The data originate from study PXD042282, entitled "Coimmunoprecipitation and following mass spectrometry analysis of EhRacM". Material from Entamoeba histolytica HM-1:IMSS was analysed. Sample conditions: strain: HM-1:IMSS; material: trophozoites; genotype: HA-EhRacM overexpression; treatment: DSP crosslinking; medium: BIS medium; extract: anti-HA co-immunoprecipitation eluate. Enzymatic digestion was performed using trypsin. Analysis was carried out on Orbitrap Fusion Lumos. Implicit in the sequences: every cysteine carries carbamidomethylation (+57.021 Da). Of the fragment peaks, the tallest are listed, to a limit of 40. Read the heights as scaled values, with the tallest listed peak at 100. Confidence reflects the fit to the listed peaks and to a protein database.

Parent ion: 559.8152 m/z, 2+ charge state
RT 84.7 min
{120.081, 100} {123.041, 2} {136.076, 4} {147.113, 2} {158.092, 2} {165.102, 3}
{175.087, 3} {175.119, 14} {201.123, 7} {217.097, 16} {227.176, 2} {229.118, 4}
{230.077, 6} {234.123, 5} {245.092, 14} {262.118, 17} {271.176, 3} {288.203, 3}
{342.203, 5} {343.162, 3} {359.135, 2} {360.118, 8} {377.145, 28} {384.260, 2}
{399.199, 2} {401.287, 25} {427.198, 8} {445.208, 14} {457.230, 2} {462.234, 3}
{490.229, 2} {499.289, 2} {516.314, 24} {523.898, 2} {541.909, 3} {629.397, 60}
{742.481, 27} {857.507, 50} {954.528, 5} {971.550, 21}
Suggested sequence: FNDILDLLR
Conf.: 99%
Competing matches: none found
Formula: C51H83N13O15
Monoisotopic mass: 1117.6132 Da
Explained intensity: 89%
Bonds covered: 8 of 8
Species: Entamoeba histolytica
Measured neutral mass: 1117.616 Da
Residues the ladder does not order: none
Fragment ions: immonium F = 120.081 | y5+ = 629.397 | y7+ = 857.507 | b3+ = 377.145 | y6+ = 742.481 | y3+ = 401.287 | y4+ = 516.314 | y8+ = 971.550 | b2+ = 262.118 | y1+ = 175.119 | b2-NH3+ = 245.092 | b3-NH3+ = 360.118 | internal DI-CO = 201.123 | internal ND = 230.077 | a2+ = 234.123 | y8-NH3+ = 954.528 | internal DIL = 342.203 | internal DI = 229.118 | y2-NH3+ = 271.176 | internal NDI = 343.162 | y2+ = 288.203 | a4+ = 462.234 | y1-NH3+ = 158.092 | b4+ = 490.229 | internal DILD = 457.230 | internal IL = 227.176 | y3-NH3+ = 384.260 | b3-H2O+ = 359.135 | y4-NH3+ = 499.289